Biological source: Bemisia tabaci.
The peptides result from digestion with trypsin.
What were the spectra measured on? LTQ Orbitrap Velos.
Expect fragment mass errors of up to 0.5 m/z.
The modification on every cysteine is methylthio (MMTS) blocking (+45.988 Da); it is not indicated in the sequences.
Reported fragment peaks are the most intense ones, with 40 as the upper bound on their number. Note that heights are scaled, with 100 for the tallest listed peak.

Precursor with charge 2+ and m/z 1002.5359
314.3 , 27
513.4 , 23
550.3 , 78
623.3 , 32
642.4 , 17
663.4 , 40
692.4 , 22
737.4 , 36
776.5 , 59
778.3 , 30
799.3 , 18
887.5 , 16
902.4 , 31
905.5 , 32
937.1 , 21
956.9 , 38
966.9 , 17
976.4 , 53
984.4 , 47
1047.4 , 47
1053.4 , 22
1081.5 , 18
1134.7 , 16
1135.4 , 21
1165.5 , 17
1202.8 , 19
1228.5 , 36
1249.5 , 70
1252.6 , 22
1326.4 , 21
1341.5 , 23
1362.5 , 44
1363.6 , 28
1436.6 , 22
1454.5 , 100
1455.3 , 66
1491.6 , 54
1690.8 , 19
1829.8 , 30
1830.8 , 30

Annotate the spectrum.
{"y4": 550.3, "y5": 663.4, "y6": 776.5, "y7": 905.5, "y8": 976.4, "y9": 1047.4, "y10": 1134.7, "y11": 1249.5, "y12": 1362.5, "y13": 1491.6, "y15": 1690.8, "y16++": 902.4, "b3": 314.3, "b5": 513.4, "b6": 642.4, "b12": 1228.5, "b13": 1341.5, "b14": 1454.5, "b17": 1829.8, "y7-H2O": 887.5, "b11-H2O": 1081.5, "b14-H2O": 1436.6, "b7-H2O or y13-H2O++": 737.4, "y12 M+1": 1363.6, "b17 M+1": 1830.8}

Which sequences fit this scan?
- TVIQAEIDSAAELIDFIR: 99%

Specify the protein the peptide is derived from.
Multifunctional fusion protein (BEMITA_LOCUS764, A0A7S5HGP2), residues 157 to 174.

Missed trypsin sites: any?
Zero.

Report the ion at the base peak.
The peak at m/z 1454.5 is b14: the first 14 residues (TVIQAEIDSAAELI), charge 1+.

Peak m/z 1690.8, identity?
m/z 1690.8 represents y15, namely the last 15 residues (QAEIDSAAELIDFIR), charge 1+.